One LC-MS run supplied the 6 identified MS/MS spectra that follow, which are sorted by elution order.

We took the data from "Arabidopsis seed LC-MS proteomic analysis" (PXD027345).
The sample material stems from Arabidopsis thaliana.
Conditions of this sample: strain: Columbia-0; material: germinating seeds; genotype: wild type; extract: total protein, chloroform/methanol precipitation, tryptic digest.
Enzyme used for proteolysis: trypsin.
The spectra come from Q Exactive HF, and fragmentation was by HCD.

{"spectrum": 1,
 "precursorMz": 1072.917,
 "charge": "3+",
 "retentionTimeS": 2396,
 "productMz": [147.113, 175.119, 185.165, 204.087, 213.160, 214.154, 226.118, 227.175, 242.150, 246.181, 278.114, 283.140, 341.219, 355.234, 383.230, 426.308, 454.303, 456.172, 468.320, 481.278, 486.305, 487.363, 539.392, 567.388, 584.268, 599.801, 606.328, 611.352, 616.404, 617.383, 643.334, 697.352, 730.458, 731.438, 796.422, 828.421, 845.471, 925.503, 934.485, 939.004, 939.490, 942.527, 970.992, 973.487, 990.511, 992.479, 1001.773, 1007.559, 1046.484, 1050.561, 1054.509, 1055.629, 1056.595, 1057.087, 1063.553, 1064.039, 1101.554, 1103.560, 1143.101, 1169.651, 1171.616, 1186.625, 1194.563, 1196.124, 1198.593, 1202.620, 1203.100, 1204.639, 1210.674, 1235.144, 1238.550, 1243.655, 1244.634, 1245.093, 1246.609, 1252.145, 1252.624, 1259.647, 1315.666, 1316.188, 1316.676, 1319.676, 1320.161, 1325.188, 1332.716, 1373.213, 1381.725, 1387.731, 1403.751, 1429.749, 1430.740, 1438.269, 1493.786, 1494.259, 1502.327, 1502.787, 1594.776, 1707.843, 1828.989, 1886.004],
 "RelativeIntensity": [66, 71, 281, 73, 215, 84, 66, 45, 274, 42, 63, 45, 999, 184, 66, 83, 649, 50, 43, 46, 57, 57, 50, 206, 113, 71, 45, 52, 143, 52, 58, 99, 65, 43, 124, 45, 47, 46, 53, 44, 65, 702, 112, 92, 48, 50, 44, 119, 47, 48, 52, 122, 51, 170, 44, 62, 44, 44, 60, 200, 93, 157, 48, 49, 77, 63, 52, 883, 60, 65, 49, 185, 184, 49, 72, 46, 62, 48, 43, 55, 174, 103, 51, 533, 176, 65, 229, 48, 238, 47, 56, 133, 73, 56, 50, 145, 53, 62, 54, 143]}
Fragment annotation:
m/z 147.11: y1
m/z 185.17: a2
m/z 213.16: b2
m/z 214.15: internal-IQ-28
m/z 226.12: internal-PQ
m/z 227.18: internal-LI
m/z 242.15: internal-IQ
m/z 246.18: y2
m/z 278.11: internal-YN
m/z 283.14: internal-GPQ
m/z 341.22: b3
m/z 355.23: internal-IQL
m/z 426.31: a4
m/z 454.30: b4
m/z 456.17: internal-PNDE
m/z 468.32: internal-IQLI
m/z 487.36: y4
m/z 539.39: a5
m/z 567.39: b5
m/z 584.27: internal-PNDEK
m/z 616.40: y5
m/z 697.35: internal-PNDEKI
m/z 730.46: b6
m/z 731.44: y6
m/z 845.47: y7
m/z 925.50: y8-17
m/z 934.49: y17-18^2
m/z 942.53: y8
m/z 1007.56: y18^2
m/z 1055.63: y9
m/z 1057.09: y19^2
m/z 1103.56: b10
m/z 1143.10: y21^2
m/z 1169.65: y10
m/z 1186.63: y22^2
m/z 1235.14: y23-17^2
m/z 1243.66: y23^2
m/z 1316.19: y24-18^2
m/z 1316.68: y24-17^2
m/z 1325.19: y24^2
m/z 1332.72: y11
m/z 1373.21: y25-17^2
m/z 1381.73: y25^2
m/z 1403.75: y12
m/z 1429.75: y26-17^2
m/z 1438.27: y26^2
m/z 1493.79: y27-17^2
m/z 1828.99: y16
m/z 1886.00: y17
Candidates:
- VIQLIYNSGDVKGPQTVAYNLPNDEKIVK with an M+1 precursor | secure, 99%

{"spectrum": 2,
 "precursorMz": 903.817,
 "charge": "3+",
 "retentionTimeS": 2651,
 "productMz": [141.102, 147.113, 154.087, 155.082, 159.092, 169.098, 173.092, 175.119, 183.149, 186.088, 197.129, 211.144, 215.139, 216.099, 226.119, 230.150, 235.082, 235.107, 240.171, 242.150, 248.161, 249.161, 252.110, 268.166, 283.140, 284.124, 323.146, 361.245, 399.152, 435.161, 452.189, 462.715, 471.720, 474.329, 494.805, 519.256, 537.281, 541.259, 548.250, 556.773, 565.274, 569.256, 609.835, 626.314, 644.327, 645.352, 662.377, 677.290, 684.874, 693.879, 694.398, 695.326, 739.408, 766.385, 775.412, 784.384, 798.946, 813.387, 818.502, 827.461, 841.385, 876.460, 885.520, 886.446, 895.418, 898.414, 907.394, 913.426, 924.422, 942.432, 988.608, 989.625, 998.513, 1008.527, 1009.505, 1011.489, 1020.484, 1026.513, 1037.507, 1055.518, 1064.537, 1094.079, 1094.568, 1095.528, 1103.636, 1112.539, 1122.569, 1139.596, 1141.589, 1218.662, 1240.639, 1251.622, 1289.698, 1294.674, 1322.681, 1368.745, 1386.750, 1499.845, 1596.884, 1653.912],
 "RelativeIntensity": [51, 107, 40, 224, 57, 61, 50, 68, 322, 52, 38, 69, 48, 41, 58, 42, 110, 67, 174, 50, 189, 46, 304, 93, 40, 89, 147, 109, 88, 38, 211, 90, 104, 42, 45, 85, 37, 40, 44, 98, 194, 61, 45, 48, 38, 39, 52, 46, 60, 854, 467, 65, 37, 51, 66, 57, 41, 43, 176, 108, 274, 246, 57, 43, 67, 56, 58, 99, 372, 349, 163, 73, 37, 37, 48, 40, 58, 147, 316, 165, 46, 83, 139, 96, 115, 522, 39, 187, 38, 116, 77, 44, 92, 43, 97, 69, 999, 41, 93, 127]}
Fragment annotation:
m/z 141.10: internal-PA-28
m/z 147.11: y1
m/z 155.08: internal-GP
m/z 169.10: internal-PA
m/z 183.15: internal-PI-28
m/z 197.13: internal-TI-18
m/z 211.14: internal-PI
m/z 215.14: internal-TI
m/z 230.15: y2-18
m/z 235.08: b2-17
m/z 248.16: y2
m/z 252.11: b2
m/z 268.17: internal-IGP
m/z 283.14: b5^2
m/z 284.12: internal-PAD
m/z 323.15: b3
m/z 361.25: y3
m/z 399.15: internal-PADD
m/z 435.16: b4-17
m/z 452.19: b4
m/z 462.72: b8-18^2
m/z 471.72: b8^2
m/z 474.33: y4
m/z 494.81: y9^2
m/z 519.26: b9-18^2
m/z 537.28: a5
m/z 548.25: b5-17
m/z 556.77: b10^2
m/z 565.27: b5
m/z 569.26: internal-PADDGI
m/z 609.84: y11^2
m/z 645.35: y12^2
m/z 677.29: b6-17
m/z 684.87: y13-18^2
m/z 693.88: y13^2
m/z 798.95: y15^2
m/z 813.39: a7
m/z 818.50: y7
m/z 827.46: y16^2
m/z 841.39: b7
m/z 924.42: b8-18
m/z 942.43: b8
m/z 988.61: y9
m/z 1037.51: b9-18
m/z 1055.52: b9
m/z 1103.64: y10
m/z 1112.54: b10
m/z 1218.66: y11
m/z 1289.70: y12
m/z 1294.67: a12
m/z 1322.68: b12
m/z 1368.75: y13-18
m/z 1386.75: y13
m/z 1499.85: y14
m/z 1596.88: y15
m/z 1653.91: y16
Candidates:
- NHAEIEFTIGPIPADDGISKEIITK with an M+1 precursor | secure, 99%

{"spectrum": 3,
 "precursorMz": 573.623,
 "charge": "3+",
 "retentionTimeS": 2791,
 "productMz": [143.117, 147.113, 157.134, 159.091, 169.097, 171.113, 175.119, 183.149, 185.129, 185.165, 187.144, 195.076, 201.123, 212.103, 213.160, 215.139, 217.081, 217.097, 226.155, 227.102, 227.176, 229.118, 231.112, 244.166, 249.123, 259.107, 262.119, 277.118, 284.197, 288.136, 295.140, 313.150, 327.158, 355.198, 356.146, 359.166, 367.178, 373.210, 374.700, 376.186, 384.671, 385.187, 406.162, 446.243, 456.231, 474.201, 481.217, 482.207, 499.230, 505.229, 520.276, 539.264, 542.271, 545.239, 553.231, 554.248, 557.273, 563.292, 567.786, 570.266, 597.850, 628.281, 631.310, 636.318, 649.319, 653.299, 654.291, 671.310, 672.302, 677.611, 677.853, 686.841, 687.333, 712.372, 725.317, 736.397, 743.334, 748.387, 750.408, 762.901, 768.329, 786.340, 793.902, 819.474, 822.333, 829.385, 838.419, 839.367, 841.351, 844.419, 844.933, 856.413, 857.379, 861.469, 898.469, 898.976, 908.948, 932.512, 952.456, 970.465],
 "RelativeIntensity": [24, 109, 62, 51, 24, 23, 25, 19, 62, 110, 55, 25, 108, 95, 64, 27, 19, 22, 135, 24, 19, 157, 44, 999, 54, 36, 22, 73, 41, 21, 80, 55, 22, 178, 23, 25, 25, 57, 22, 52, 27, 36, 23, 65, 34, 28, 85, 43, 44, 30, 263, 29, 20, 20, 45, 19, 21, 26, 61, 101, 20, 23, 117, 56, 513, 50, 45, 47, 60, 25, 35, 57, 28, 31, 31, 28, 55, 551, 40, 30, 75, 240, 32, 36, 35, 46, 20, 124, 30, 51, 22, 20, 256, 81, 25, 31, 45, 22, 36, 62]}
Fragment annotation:
m/z 147.11: y1
m/z 157.13: internal-AL-28
m/z 159.09: immonium W
m/z 185.13: internal-AL
m/z 185.17: internal-LV-28
m/z 195.08: b2-17
m/z 201.12: internal-VE-28
m/z 212.10: b2
m/z 213.16: internal-LV
m/z 217.08: internal-TD
m/z 226.16: y2-18
m/z 227.10: internal-EP
m/z 229.12: internal-VE
m/z 244.17: y2
m/z 249.12: internal-EF-28
m/z 259.11: internal-EF-18
m/z 277.12: internal-EF
m/z 284.20: internal-ALV
m/z 288.14: internal-TW
m/z 295.14: b3-18
m/z 313.15: b3
m/z 355.20: y3-18
m/z 367.18: internal-PTW-18
m/z 373.21: y3
m/z 374.70: y6^2
m/z 376.19: internal-VEF
m/z 385.19: internal-PTW
m/z 406.16: internal-EFE
m/z 474.20: internal-WATD
m/z 481.22: b4-18
m/z 482.21: b4-17
m/z 499.23: b4
m/z 505.23: internal-VEFE
m/z 520.28: y4
m/z 542.27: a5
m/z 557.27: internal-PTWAT
m/z 570.27: b5
m/z 631.31: y5-18
m/z 649.32: y5
m/z 653.30: b6-18
m/z 654.29: b6-17
m/z 671.31: b6
m/z 672.30: internal-PTWATD
m/z 748.39: y6
m/z 768.33: b7-18
m/z 786.34: b7
m/z 829.39: a8
m/z 839.37: b8-18
m/z 857.38: b8
m/z 861.47: y7
m/z 932.51: y8
m/z 952.46: b9-18
m/z 970.47: b9
Candidates:
- NPTWATDALVEFEPK with an M+1 precursor | secure, 98%

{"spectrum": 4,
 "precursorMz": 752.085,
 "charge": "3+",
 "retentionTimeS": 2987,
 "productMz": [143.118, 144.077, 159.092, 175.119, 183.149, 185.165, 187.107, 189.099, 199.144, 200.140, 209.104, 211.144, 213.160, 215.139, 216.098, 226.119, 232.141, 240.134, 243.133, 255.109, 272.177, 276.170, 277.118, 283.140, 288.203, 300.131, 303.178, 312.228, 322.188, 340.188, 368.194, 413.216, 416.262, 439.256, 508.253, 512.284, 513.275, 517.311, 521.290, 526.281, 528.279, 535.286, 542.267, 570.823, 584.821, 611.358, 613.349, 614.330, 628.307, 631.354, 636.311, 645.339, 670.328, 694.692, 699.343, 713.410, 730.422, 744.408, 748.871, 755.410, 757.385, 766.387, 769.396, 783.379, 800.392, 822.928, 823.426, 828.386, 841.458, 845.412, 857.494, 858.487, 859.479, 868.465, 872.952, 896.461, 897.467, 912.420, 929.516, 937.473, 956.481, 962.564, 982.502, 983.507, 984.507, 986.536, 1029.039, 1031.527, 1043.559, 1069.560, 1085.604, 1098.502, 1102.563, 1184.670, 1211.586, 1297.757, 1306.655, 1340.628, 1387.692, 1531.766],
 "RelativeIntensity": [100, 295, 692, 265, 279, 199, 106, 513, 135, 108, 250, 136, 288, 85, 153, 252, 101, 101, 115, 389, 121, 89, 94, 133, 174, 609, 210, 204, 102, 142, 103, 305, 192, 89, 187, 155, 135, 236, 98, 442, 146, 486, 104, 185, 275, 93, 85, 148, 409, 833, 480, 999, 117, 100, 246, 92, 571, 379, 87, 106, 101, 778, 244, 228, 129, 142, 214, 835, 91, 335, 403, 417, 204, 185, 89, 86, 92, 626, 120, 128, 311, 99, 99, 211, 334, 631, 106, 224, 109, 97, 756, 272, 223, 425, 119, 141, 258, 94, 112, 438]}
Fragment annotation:
m/z 175.12: y1
m/z 288.20: y2
m/z 312.23: internal-LVV
m/z 439.26: internal-ELVP
m/z 513.28: b5
m/z 526.28: b10-18^2
m/z 535.29: b10^2
m/z 584.82: b11^2
m/z 628.31: b6
m/z 645.34: y5
m/z 699.34: b7
m/z 744.41: y6
m/z 800.39: a8
m/z 828.39: b8
m/z 857.49: y7
m/z 956.48: b9
m/z 986.54: y8
m/z 1069.56: b10
m/z 1085.60: y9
m/z 1184.67: y10
m/z 1297.76: y11
Candidates:
- RGEAVDAEKLVVELVPMEIR with an M+1 precursor | secure, 99%

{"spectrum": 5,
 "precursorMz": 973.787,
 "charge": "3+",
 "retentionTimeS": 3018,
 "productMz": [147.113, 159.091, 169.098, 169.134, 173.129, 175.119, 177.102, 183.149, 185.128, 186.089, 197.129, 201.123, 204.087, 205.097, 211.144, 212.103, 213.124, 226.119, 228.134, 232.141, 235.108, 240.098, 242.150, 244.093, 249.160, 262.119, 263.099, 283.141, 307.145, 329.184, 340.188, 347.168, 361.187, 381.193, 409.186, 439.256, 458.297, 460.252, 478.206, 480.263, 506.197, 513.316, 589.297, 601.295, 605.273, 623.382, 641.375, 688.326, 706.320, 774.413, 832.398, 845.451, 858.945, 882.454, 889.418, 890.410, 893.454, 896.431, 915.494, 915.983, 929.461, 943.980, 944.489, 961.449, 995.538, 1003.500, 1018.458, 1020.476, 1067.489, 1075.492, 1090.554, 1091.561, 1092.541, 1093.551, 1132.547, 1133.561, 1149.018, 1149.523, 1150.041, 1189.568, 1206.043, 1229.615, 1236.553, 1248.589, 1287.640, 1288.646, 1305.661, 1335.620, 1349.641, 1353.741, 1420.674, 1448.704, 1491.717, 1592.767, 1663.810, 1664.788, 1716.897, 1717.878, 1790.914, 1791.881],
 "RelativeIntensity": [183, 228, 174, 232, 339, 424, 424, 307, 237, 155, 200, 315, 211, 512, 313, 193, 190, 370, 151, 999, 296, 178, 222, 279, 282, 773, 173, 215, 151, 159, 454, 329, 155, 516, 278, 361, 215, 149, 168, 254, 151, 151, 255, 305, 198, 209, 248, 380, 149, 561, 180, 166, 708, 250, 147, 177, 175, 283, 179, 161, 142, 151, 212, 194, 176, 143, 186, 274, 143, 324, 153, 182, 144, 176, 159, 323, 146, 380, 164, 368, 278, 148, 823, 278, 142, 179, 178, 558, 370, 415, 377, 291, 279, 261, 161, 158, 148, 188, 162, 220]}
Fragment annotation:
m/z 175.12: y1
m/z 177.10: a2
m/z 205.10: b2
m/z 232.14: y2
m/z 262.12: b3
m/z 347.17: y3
m/z 361.19: internal-FVN
m/z 381.19: a4
m/z 409.19: b4
m/z 460.25: y4
m/z 589.30: y5
m/z 605.27: b6-17
m/z 774.41: y7
m/z 832.40: y16^2
m/z 896.43: y18^2
m/z 1018.46: y20^2
m/z 1020.48: y9
m/z 1075.49: y21^2
m/z 1149.02: y22^2
m/z 1149.52: y10
m/z 1206.04: y23^2
m/z 1236.55: y11
m/z 1349.64: y12
m/z 1420.67: y13
m/z 1491.72: y14
m/z 1592.77: y15
m/z 1663.81: y16
m/z 1664.79: b17-18
Candidates:
- GFGFVNFNDEGAATAAISEMDGKELN[Deamidated]GR with an M+1 precursor | probable, 90%

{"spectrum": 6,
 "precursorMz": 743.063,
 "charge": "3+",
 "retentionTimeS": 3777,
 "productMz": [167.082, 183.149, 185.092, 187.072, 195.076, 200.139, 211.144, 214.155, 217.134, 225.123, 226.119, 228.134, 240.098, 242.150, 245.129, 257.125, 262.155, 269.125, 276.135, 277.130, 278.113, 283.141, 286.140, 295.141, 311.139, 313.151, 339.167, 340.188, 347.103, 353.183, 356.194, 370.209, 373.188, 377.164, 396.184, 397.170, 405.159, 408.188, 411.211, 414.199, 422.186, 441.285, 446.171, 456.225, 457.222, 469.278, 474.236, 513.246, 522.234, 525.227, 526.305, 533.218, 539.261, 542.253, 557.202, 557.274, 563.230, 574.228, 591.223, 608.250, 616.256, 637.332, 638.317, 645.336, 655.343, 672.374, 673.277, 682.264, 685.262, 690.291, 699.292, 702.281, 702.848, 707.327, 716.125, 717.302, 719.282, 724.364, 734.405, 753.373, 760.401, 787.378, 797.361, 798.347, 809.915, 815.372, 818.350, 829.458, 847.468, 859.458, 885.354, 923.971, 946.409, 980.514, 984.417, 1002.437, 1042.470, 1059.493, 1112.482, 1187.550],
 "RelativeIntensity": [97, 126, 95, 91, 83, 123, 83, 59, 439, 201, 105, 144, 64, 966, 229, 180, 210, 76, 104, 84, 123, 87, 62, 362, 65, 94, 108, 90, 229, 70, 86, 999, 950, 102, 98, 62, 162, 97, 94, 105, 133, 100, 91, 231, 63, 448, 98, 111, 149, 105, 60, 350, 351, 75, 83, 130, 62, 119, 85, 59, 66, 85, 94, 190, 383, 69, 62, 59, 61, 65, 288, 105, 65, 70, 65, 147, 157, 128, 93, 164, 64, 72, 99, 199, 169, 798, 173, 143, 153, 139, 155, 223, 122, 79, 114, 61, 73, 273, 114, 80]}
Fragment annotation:
m/z 645.34: y11^2
m/z 702.85: y12^2
m/z 753.37: y13^2
m/z 809.92: y14^2
m/z 923.97: y16^2
m/z 980.51: y17^2
Candidates:
- GLPLEVITN[Deamidated]GFQISPEEARR | probable, 90%